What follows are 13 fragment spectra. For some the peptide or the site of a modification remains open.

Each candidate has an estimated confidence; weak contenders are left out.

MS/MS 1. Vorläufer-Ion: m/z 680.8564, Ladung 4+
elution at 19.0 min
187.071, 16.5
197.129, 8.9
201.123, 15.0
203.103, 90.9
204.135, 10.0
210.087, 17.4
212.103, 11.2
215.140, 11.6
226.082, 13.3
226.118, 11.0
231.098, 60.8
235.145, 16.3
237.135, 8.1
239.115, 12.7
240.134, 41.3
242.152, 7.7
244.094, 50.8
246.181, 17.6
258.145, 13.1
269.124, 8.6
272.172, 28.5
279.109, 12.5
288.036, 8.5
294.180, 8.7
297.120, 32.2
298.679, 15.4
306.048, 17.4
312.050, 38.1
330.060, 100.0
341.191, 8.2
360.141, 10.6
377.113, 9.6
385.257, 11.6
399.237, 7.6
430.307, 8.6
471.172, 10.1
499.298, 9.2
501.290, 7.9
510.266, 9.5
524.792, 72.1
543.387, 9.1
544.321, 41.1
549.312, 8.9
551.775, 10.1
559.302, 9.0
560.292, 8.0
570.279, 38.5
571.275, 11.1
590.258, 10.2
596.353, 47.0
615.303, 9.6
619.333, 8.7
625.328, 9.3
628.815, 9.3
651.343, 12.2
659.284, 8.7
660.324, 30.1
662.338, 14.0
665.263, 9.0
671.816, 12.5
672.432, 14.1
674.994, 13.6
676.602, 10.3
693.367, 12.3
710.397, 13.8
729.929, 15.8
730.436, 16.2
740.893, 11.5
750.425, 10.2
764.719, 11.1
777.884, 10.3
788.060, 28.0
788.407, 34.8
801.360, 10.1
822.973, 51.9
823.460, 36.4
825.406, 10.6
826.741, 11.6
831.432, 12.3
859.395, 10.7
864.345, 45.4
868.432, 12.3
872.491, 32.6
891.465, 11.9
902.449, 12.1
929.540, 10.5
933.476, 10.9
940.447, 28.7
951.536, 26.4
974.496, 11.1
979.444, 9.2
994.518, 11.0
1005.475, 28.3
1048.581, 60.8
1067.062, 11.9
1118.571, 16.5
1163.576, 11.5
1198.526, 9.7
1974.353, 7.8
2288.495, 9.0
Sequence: TEEKTC[+57.0215]DLVGEKGKESEKELALVK [90%]
Matched peaks: 246.18 [y2], 430.31 [y4], 543.39 [y5], 672.43 [y6], 729.93 [y13²⁺], 822.97 [y15²⁺], 872.49 [y16²⁺], 231.10 [b2], 360.14 [b3], 864.35 [b7], 788.06 [b21³⁺], 571.28 [b5-H2O], 203.10 [a2], 676.60 [precursor-NH3⁴⁺], 377.11 [int TC[+57.0215]D], 730.44 [y13²⁺ M+1]

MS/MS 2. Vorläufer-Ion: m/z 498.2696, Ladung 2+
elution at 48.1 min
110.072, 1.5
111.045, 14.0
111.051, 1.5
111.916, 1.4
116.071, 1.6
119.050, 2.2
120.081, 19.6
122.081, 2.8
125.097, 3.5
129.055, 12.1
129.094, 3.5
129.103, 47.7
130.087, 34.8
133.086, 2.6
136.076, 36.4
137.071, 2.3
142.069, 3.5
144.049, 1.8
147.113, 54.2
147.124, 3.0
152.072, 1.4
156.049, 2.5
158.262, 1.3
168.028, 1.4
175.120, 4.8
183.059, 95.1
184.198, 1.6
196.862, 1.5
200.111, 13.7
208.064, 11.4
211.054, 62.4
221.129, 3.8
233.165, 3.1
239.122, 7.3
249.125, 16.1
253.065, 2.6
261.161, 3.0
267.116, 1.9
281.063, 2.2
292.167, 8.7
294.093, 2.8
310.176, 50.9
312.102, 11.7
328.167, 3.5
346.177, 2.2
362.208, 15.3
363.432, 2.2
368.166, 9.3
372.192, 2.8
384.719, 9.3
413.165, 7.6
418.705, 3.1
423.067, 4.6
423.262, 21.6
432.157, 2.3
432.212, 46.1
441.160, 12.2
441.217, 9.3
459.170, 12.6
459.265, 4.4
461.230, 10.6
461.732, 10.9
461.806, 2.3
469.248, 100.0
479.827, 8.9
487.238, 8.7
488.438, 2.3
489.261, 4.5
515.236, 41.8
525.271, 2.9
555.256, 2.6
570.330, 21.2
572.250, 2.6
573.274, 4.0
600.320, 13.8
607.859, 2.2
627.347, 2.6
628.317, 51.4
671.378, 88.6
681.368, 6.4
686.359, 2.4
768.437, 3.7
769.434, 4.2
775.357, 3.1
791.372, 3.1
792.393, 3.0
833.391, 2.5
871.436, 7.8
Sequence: KVPTEMYK [80%]
Matched peaks: 147.11 [y1], 310.18 [y2], 441.22 [y3], 686.36 [b6], 129.10 [y1-H2O], 130.09 [y1-NH3], 292.17 [y2-H2O], 489.26 [precursor-H2O²⁺], 136.08 [imm. Y]

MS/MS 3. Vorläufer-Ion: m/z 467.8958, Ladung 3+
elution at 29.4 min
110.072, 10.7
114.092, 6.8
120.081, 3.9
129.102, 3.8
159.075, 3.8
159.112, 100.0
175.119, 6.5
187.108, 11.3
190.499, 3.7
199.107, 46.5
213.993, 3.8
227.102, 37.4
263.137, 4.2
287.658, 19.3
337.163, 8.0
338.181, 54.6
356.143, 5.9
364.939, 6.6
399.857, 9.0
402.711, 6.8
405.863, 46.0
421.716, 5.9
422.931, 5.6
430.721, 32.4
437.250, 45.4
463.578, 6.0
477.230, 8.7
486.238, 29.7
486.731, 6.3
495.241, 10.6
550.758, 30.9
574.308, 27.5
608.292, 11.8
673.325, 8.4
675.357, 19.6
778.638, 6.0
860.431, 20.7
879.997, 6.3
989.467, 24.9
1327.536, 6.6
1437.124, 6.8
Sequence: SVPEEGGATHVYR [99%]
Matched peaks: 175.12 [y1], 338.18 [y2], 437.25 [y3], 574.31 [y4], 287.66 [y4²⁺], 675.36 [y5], 860.43 [y8], 430.72 [y8²⁺], 495.24 [y9²⁺], 608.29 [y11²⁺], 405.86 [y11³⁺], 187.11 [b2], 421.72 [y8-H2O²⁺], 486.24 [y9-H2O²⁺], 486.73 [y9-NH3²⁺], 550.76 [y10-H2O²⁺], 159.11 [a2], 199.11 [int PE-CO], 227.10 [int PE], 263.14 [int VY], 356.14 [int PEE], 110.07 [imm. H]

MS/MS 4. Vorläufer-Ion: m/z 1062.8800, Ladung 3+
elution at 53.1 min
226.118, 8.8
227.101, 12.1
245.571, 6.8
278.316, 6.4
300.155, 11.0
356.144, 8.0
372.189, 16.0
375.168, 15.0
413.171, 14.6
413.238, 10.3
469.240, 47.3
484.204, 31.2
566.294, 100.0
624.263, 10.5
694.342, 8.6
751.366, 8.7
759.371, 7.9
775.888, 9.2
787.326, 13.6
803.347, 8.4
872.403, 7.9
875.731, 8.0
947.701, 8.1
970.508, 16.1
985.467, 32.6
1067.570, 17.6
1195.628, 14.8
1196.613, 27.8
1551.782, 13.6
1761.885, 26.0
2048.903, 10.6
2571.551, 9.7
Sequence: LLLDAPAEDPNYLPLPEEQPGPHLPPPQQ with an M+1 precursor [90%]
Matched peaks: 372.19 [y3], 469.24 [y4], 566.29 [y5], 970.51 [y9], 1067.57 [y10], 1195.63 [y11], 775.89 [y14²⁺], 226.12 [int QP], 227.10 [int PE], 300.16 [int LDA], 356.14 [int PEE], 375.17 [int PNY], 413.17 [int PAED], 413.24 [int LLDA], 484.20 [int PEEQ], 624.26 [int PAEDPN], 694.34 [int PLPEEQ]

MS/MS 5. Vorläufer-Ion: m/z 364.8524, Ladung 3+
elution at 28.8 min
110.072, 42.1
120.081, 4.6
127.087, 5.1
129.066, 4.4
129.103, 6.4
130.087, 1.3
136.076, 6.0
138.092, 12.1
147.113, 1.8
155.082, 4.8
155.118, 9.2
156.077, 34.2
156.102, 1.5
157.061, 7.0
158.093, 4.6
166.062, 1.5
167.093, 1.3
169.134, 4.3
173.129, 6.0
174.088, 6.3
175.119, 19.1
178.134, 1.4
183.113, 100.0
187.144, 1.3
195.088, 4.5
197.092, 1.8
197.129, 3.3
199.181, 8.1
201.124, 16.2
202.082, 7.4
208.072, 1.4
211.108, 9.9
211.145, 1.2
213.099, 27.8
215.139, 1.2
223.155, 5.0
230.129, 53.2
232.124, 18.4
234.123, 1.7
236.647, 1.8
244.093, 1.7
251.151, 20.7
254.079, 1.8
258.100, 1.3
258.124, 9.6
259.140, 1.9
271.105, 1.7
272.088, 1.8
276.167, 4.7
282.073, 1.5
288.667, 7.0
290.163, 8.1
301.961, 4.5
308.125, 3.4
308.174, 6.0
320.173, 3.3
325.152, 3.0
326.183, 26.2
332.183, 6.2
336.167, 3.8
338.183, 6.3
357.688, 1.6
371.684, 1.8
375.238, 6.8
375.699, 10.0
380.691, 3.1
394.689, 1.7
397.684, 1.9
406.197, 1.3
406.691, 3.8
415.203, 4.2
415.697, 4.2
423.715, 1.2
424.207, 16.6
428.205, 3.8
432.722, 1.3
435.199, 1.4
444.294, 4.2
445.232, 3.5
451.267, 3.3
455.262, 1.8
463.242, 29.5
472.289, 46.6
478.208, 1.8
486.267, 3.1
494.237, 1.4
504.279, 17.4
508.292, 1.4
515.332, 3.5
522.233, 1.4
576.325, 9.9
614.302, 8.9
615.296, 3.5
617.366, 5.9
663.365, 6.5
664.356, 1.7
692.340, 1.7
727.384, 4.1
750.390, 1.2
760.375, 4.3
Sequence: EVNSSLHLGH [99%]
Matched peaks: 156.08 [y1], 213.10 [y2], 326.18 [y3], 463.24 [y4], 232.12 [y4²⁺], 576.33 [y5], 288.67 [y5²⁺], 663.37 [y6], 332.18 [y6²⁺], 750.39 [y7], 375.70 [y7²⁺], 432.72 [y8²⁺], 195.09 [y2-H2O], 308.17 [y3-H2O], 445.23 [y4-H2O], 423.72 [y8-H2O²⁺], 424.21 [y8-NH3²⁺], 211.11 [b2-H2O], 325.15 [b3-H2O], 201.12 [a2], 320.17 [int SLH-H2O], 338.18 [int SLH], 451.27 [int SLHL], 110.07 [imm. H]

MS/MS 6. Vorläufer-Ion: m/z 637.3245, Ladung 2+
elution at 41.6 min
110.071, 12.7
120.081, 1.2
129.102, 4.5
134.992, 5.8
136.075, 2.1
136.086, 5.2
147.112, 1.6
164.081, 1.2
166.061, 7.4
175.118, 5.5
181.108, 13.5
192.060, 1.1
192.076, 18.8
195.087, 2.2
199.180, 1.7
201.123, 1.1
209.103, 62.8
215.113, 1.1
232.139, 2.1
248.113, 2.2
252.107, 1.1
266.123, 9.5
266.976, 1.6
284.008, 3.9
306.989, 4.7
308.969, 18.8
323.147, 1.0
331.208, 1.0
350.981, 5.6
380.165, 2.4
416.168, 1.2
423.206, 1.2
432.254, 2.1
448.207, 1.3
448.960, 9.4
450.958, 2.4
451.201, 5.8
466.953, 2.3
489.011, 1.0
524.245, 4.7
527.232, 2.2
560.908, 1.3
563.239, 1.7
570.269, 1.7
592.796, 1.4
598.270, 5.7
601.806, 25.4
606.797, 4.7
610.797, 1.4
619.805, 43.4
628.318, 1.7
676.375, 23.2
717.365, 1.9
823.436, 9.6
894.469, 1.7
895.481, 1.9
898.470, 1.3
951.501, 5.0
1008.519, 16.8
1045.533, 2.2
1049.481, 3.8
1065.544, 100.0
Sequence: AHGGGAFPFTVGR [99%]
Matched peaks: 175.12 [y1], 232.14 [y2], 331.21 [y3], 432.25 [y4], 676.38 [y6], 823.44 [y7], 894.47 [y8], 951.50 [y9], 1008.52 [y10], 1065.54 [y11], 601.81 [y12²⁺], 209.10 [b2], 266.12 [b3], 323.15 [b4], 380.17 [b5], 451.20 [b6], 598.27 [b7], 215.11 [y2-NH3], 592.80 [y12-H2O²⁺], 248.11 [b3-H2O], 181.11 [a2], 423.21 [a6], 628.32 [precursor-H2O²⁺], 195.09 [int HG], 201.12 [int TV], 252.11 [int HGG], 110.07 [imm. H], 120.08 [imm. F]

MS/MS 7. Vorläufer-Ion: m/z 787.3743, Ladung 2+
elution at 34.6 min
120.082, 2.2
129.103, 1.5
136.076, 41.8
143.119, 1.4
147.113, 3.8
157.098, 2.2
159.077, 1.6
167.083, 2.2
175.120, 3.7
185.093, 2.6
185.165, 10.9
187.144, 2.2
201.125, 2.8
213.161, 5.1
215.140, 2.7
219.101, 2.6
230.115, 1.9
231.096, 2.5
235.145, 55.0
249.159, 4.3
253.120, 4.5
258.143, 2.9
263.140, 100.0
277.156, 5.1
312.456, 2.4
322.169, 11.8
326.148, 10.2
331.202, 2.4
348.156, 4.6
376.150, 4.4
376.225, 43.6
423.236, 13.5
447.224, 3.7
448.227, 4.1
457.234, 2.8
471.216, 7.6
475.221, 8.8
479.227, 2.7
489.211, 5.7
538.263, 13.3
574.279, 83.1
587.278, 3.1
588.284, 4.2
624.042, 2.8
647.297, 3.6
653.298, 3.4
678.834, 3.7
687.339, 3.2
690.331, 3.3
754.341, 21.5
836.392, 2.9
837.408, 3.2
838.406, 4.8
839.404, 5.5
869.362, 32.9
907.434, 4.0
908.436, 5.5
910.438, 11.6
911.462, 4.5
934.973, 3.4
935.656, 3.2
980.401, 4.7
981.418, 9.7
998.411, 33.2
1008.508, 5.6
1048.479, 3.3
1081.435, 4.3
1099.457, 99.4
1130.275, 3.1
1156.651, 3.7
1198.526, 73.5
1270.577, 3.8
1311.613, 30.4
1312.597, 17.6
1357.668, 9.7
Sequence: VYIVTEDTDDFTR [99%]
Matched peaks: 175.12 [y1], 423.24 [y3], 538.26 [y4], 754.34 [y6], 869.36 [y7], 998.41 [y8], 1099.46 [y9], 1198.53 [y10], 1311.61 [y11], 263.14 [b2], 376.23 [b3], 980.40 [y8-H2O], 647.30 [y11-H2O²⁺], 235.15 [a2], 185.17 [int IV-CO], 201.13 [int VT], 213.16 [int IV], 231.10 [int TE], 249.16 [int YI-CO], 277.16 [int YI], 120.08 [imm. F], 136.08 [imm. Y]

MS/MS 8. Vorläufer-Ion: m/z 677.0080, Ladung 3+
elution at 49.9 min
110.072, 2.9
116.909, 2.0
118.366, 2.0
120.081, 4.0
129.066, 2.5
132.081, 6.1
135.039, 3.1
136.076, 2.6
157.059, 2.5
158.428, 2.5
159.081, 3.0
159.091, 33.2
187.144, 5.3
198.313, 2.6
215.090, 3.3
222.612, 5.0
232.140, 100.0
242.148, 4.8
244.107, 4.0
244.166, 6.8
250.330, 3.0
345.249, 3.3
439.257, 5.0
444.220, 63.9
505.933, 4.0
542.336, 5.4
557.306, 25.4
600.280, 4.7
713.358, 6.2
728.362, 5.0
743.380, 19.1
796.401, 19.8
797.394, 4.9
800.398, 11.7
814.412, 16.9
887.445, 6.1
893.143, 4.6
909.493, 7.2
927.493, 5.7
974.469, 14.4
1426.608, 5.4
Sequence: [+43.0058]-LDHYLTLRSSGWIPDGR [90%]
Matched peaks: 232.14 [y2], 444.22 [y4], 222.61 [y4²⁺], 557.31 [y5], 743.38 [y6], 800.40 [y7], 887.45 [y8], 974.47 [y9], 728.36 [b12-NH3²⁺], 244.11 [int GW], 110.07 [imm. H], 136.08 [imm. Y], 159.09 [imm. W]

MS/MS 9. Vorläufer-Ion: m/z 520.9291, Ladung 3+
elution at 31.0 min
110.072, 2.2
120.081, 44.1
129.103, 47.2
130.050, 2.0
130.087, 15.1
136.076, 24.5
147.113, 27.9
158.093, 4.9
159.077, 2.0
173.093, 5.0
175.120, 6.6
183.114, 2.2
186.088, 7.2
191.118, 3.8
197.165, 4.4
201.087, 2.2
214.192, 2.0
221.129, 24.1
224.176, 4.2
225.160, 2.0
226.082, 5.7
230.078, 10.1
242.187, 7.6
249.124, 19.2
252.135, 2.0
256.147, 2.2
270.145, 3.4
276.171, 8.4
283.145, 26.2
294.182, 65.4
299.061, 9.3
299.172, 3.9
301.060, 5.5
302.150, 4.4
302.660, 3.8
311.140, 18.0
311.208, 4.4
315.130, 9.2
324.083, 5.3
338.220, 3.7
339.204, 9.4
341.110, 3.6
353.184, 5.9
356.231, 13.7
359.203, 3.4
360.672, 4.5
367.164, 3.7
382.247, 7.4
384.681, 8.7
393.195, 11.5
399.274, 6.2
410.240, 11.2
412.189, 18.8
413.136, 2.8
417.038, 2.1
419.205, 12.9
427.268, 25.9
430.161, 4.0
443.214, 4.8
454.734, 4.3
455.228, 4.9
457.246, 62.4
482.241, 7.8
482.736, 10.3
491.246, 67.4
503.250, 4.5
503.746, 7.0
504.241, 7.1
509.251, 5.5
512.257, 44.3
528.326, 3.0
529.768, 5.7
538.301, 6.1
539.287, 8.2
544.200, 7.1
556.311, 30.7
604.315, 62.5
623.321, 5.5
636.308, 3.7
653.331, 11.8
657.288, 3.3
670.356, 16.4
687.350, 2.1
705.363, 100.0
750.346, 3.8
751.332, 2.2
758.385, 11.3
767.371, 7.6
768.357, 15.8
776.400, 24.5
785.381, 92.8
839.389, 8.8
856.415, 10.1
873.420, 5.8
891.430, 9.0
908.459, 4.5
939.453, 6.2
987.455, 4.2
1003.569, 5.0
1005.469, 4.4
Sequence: KLNAENN[+0.9840]ATFYFK [99%]
Matched peaks: 147.11 [y1], 294.18 [y2], 457.25 [y3], 604.32 [y4], 302.66 [y4²⁺], 705.36 [y5], 353.18 [y5²⁺], 776.40 [y6], 891.43 [y7], 1005.47 [y8], 242.19 [b2], 356.23 [b3], 427.27 [b4], 556.31 [b5], 670.36 [b6], 785.38 [b7], 393.20 [b7²⁺], 856.42 [b8], 129.10 [y1-H2O], 130.09 [y1-NH3], 276.17 [y2-H2O], 687.35 [y5-H2O], 758.39 [y6-H2O], 873.42 [y7-H2O], 987.46 [y8-H2O], 224.18 [b2-H2O], 225.16 [b2-NH3], 338.22 [b3-H2O], 339.20 [b3-NH3], 410.24 [b4-NH3], 538.30 [b5-H2O], 539.29 [b5-NH3], 270.15 [b5-NH3²⁺], 653.33 [b6-NH3], 767.37 [b7-H2O], 768.36 [b7-NH3], 384.68 [b7-NH3²⁺], 839.39 [b8-NH3], 939.45 [b9-H2O], 214.19 [a2], 399.27 [a4], 158.09 [int NA-CO], 173.09 [int AT], 186.09 [int NA], 201.09 [int AE], 221.13 [int TF-CO], 230.08 [int NN[+0.9840]], 249.12 [int TF], 283.15 [int FY-CO], 299.17 [int LNA], 311.14 [int FY], 315.13 [int NAE], 412.19 [int TFY], 430.16 [int AENN[+0.9840]], 120.08 [imm. F], 136.08 [imm. Y]

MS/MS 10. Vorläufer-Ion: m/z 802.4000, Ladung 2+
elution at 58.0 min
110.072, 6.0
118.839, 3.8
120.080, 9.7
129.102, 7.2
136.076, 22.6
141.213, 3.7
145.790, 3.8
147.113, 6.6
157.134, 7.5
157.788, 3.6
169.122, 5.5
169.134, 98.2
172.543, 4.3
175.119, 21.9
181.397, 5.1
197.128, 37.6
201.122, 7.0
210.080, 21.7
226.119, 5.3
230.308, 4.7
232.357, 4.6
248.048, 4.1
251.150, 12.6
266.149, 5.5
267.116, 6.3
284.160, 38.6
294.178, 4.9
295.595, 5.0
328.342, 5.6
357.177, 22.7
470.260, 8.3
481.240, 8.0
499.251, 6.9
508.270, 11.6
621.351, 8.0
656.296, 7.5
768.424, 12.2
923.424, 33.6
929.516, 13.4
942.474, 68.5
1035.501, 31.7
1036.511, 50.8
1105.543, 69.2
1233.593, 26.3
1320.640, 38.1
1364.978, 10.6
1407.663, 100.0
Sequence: PVSSQYSSFLFWR [99%]
Matched peaks: 175.12 [y1], 508.27 [y3], 621.35 [y4], 768.42 [y5], 942.47 [y7], 1105.54 [y8], 1233.59 [y9], 1320.64 [y10], 1407.66 [y11], 197.13 [b2], 284.16 [b3], 499.25 [b5], 266.15 [b3-H2O], 481.24 [b5-H2O], 169.13 [a2], 120.08 [imm. F], 136.08 [imm. Y]

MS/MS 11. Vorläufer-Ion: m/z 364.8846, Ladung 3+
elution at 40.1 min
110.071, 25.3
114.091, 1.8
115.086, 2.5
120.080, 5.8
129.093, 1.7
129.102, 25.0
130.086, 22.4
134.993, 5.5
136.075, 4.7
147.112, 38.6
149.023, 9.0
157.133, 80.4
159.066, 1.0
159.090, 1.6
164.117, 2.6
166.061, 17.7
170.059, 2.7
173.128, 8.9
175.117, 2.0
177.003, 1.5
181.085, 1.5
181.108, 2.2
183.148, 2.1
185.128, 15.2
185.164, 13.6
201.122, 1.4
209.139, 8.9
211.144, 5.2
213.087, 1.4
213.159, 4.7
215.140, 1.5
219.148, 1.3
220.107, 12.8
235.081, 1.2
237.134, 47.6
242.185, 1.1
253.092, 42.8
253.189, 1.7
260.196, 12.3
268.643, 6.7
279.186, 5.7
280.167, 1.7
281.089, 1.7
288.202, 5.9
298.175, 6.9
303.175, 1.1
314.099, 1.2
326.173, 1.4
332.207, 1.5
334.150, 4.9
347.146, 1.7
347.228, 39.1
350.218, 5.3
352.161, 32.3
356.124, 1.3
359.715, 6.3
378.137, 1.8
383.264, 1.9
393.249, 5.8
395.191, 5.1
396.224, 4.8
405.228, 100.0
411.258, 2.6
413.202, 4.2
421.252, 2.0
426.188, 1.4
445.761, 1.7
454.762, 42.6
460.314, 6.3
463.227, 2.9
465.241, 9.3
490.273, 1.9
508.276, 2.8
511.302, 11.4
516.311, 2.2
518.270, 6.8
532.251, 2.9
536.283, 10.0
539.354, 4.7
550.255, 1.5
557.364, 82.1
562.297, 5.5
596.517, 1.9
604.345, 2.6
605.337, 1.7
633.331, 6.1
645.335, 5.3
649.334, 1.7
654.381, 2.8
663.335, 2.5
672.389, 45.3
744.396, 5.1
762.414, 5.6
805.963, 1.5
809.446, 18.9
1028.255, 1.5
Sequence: ALVHDPLSLK [99%]
Matched peaks: 147.11 [y1], 260.20 [y2], 347.23 [y3], 460.31 [y4], 557.36 [y5], 279.19 [y5²⁺], 672.39 [y6], 809.45 [y7], 405.23 [y7²⁺], 454.76 [y8²⁺], 511.30 [y9²⁺], 185.13 [b2], 421.25 [b4], 536.28 [b5], 268.64 [b5²⁺], 633.33 [b6], 129.10 [y1-H2O], 130.09 [y1-NH3], 242.19 [y2-H2O], 539.35 [y5-H2O], 654.38 [y6-H2O], 396.22 [y7-H2O²⁺], 445.76 [y8-H2O²⁺], 518.27 [b5-H2O], 157.13 [a2], 605.34 [a6], 173.13 [int LS-CO], 183.15 [int PL-CO], 185.16 [int LV-CO], 201.12 [int LS], 209.14 [int VH-CO], 211.14 [int PL], 213.09 [int DP], 213.16 [int LV], 237.13 [int VH], 253.09 [int HD], 280.17 [int PLS-H2O], 298.18 [int PLS], 326.17 [int DPL], 350.22 [int LVH], 352.16 [int VHD], 411.26 [int PLSL], 413.20 [int DPLS], 463.23 [int HDPL], 465.24 [int LVHD], 110.07 [imm. H]

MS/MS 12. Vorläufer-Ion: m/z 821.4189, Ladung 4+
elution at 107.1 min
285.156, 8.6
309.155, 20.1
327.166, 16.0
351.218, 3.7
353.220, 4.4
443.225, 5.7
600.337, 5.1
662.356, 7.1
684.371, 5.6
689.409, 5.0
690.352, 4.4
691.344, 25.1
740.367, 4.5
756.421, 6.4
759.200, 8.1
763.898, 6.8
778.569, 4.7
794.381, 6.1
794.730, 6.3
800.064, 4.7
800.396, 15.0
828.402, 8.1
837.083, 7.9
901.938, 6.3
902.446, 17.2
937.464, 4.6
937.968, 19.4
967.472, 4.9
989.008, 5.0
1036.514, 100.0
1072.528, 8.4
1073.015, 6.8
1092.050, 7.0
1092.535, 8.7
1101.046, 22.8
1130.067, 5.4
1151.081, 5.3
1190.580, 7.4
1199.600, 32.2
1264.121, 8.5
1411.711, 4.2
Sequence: SLLSAQGVQPTQPTAFEFVRPYSDYLNPR with an M+1 precursor [55%]; or SLLSAQGVQ[+0.9840]PTQPTAFEFVRPYSDYLNPR [30%]
Matched peaks, assuming the first: 662.36 [y5], 690.35 [y11²⁺], 763.90 [y12²⁺], 828.40 [y13²⁺], 901.94 [y14²⁺], 937.46 [y15²⁺], 1036.51 [y17²⁺], 691.34 [y17³⁺], 1151.08 [y19²⁺], 1199.60 [y20²⁺], 800.06 [y20³⁺], 600.34 [b6], 756.42 [b8], 1092.05 [y18-NH3²⁺], 1190.58 [y20-H2O²⁺], 285.16 [int QGV], 309.16 [int QPT-H2O], 327.17 [int QPT], 800.40 [y20³⁺ M+1], 902.45 [y14²⁺ M+1], 937.97 [y15²⁺ M+1]

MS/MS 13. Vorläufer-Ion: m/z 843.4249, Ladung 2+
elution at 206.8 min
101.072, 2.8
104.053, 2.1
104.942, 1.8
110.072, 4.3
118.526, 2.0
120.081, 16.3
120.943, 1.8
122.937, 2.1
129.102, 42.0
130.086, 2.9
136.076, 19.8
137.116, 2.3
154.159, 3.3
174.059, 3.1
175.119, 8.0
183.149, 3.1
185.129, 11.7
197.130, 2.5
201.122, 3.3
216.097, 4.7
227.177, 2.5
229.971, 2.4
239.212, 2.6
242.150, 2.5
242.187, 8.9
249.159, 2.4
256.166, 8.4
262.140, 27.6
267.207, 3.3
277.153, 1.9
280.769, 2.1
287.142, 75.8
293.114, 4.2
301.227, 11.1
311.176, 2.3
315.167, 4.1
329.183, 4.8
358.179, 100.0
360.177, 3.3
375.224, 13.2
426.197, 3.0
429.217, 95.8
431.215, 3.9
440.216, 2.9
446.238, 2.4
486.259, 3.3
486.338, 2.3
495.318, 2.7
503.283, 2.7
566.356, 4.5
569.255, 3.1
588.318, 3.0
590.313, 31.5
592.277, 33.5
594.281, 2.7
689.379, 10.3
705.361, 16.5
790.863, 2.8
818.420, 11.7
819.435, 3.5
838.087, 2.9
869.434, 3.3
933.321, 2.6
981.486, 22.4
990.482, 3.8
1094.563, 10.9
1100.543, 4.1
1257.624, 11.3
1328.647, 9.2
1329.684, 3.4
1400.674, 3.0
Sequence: [+42.0106]-MLAAYLYEVSQLKD [99%]
Matched peaks: 262.14 [y2], 375.22 [y3], 503.28 [y4], 590.31 [y5], 689.38 [y6], 818.42 [y7], 981.49 [y8], 1094.56 [y9], 1257.62 [y10], 174.06 [b1], 287.14 [b2], 358.18 [b3], 429.22 [b4], 592.28 [b5], 705.36 [b6], 486.26 [y4-NH3], 185.13 [int LA], 216.10 [int SQ], 242.15 [int QL], 242.19 [int LK], 249.16 [int YL-CO], 256.17 [int LAA], 277.15 [int YL], 293.11 [int YE], 315.17 [int VSQ], 329.18 [int SQL], 440.22 [int YLY], 569.26 [int YLYE], 101.07 [imm. Q], 104.05 [imm. M], 136.08 [imm. Y]

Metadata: Taxonomy: Homo sapiens. Fragmentation = HCD.